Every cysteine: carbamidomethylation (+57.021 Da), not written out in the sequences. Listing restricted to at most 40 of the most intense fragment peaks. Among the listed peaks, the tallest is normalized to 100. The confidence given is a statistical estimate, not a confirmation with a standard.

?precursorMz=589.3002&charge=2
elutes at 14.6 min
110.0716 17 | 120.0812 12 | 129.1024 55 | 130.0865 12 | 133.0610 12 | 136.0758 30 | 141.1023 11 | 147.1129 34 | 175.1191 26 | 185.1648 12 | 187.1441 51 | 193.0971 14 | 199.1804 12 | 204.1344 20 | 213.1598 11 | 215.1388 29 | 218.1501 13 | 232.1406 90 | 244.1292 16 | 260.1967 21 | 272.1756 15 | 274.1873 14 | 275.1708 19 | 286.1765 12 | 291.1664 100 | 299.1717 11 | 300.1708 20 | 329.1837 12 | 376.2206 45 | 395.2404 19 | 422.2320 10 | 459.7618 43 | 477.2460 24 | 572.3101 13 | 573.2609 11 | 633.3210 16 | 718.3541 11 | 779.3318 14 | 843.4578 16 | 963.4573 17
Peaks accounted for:
129.1024 → y1-18
130.0865 → y1-17
147.1129 → y1
187.1441 → a2
215.1388 → b2
275.1708 → y2
286.1765 → b3
329.1837 → y3-17
779.3318 → y7
963.4573 → y9
Interpretation: TIALCGSEAQK
ID confidence: confident
Molecular formula: C48H84N14O18S
Monoisotopic mass: 1176.5809 Da
Share of listed intensity explained: 27%
Bond coverage: 5 of 10
Observed mass: 1176.586 Da
Stretches of unproven order: T1-I2, C5-A9

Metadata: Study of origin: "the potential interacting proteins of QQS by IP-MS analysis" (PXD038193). The biological source of the sample is Arabidopsis thaliana. Sample details: material: anthers; time: flower stage 12-15; genotype: wild type; extract: anti-FLAG immunoprecipitation. Cleavage enzyme: trypsin. Instrument: LTQ (fragmentation by HCD).